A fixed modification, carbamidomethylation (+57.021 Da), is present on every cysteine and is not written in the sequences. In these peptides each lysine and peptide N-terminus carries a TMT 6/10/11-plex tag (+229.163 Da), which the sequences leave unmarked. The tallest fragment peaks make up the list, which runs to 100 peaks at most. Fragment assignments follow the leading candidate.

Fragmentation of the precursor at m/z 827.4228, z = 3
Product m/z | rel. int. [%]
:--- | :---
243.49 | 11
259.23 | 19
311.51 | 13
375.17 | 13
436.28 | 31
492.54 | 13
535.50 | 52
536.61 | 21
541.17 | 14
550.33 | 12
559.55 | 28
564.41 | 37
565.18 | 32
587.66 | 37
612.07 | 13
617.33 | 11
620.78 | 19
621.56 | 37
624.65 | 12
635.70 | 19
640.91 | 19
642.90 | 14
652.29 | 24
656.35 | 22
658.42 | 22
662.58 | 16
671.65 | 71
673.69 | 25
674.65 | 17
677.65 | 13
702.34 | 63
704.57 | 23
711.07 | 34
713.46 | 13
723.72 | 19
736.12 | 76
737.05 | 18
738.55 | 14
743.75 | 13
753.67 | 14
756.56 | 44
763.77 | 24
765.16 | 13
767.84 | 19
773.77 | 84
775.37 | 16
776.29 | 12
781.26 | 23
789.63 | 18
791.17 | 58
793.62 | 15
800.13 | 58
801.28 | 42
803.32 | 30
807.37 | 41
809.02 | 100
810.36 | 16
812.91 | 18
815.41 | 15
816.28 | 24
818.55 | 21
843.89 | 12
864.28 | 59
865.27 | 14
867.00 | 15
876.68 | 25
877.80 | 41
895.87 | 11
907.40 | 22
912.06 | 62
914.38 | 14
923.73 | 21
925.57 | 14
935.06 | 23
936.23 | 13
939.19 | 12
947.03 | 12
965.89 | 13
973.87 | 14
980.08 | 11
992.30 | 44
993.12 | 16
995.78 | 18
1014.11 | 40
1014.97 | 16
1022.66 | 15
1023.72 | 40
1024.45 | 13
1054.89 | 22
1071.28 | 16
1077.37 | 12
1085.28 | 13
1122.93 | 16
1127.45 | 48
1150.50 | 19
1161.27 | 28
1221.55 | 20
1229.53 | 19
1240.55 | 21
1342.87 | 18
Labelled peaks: 436.28: y(3), 671.65: b(10) 2+, 773.77: b(12) 2+, 809.02: b(13) 2+, 864.28: y(7), 865.27: y(7) isotope, 992.30: y(9), 993.12: y(9) isotope, 1014.11: b(17)-H2O 2+, 1127.45: b(8), 1240.55: b(9) or y(11)
What it could be:
1) ELANDELILTFGADDVVCTR - confident
PTMs: only the fixed ones
Formula: C104[13C]4H175N26[15N]O37S
Monoisotopic mass: 2479.2467 Da
Share of listed intensity explained: 21%
Backbone bonds with an ion: 6 of 19
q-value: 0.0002
Protein's organism: Homo sapiens

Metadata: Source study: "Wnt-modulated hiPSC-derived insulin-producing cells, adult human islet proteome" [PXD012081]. The biological source of the sample is Homo sapiens. Recorded for this sample: run type: fraction series; material: hiPSC-derived pancreatic endocrine cells and adult pancreatic islets (mixed in TMT pool); extract: basic pH reversed-phase peptide fraction. The proteins were cleaved with trypsin. Acquired on Orbitrap Fusion with CID. The fragment scans are low resolution (about ±0.5 m/z).